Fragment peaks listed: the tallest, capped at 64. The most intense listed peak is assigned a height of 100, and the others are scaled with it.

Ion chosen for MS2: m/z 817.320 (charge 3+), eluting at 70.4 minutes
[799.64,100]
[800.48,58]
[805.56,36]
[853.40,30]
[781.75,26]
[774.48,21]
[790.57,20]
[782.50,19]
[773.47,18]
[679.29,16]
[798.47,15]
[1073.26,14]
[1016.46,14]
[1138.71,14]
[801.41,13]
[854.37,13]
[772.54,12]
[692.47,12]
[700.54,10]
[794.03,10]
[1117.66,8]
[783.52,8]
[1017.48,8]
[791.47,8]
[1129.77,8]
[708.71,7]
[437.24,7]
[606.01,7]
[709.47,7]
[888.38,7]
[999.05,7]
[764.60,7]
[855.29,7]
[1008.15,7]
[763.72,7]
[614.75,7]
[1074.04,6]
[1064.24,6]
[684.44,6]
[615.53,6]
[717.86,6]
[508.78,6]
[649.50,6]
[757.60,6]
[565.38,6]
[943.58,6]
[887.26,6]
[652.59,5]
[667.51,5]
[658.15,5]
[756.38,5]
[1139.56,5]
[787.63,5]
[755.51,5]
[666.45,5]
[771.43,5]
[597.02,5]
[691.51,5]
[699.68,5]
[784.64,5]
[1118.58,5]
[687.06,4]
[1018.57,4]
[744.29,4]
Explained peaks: y3 437.24; y4 565.38; y5 679.29; y6 853.40; y7 1016.46; y8 1117.66; y13++ 781.75; b8 888.38; b14++ 717.86; b15++ 799.64; b17++ 943.58; b19++ 1073.26; b20++ 1138.71; b15-H2O++ 790.57; y6 iso1 854.37; y7 iso1 1017.48; y8 iso1 1118.58
Assignment: QHMDSDSSPSSSSTYC[Propionamide]NQMMR
Assignment confidence: fairly high
Calculated monoisotopic mass: 2448.9403 Da; Cleavages seen: 9 of 20; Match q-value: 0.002; Protein match: Ribonuclease pancreatic (RNASE1, P07998); Residues: 39-59; Observed mass: 2448.938 Da

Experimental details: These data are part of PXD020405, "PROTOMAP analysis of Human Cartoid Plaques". The origin of the sample is Homo sapiens. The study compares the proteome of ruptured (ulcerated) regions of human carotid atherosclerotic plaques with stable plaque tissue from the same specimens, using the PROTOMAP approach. Sample details: material: carotid atherosclerotic plaque tissue; clinical group: carotid atherosclerosis; method: SDS-PAGE in-gel tryptic digest, label-free LC-MS/MS; fraction: gel band 21. For digestion, trypsin was used. The fragmentation method was CID. Fragment masses are of low resolution, good to about 0.5 m/z.